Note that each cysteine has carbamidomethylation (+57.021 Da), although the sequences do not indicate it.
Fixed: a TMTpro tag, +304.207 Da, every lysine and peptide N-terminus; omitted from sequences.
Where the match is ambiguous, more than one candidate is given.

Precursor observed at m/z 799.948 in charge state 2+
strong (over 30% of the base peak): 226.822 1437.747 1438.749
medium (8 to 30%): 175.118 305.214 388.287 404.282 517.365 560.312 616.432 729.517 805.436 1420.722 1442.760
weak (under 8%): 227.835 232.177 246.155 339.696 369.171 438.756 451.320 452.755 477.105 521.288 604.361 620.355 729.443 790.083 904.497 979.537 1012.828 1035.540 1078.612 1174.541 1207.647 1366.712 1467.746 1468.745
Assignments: 805.436 b5, 175.118 y1, 305.214 tag ion, 1035.540 b7, 979.537 y8, 1078.612 y9, 620.355 b3, 904.497 b6, 1207.647 y10, 521.288 b2
Call: SEVQGVMLYLR
Probability correct: 0.90
Mods: only the fixed ones
Formula: C65[13C]7H120N16[15N]2O20S
Monoisotopic mass: 1597.8823 Da
Explained intensity: 14%
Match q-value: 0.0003
Measured neutral mass: 1597.881 Da

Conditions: The sample was digested using trypsin. Mass spectrometer: Orbitrap Fusion Lumos.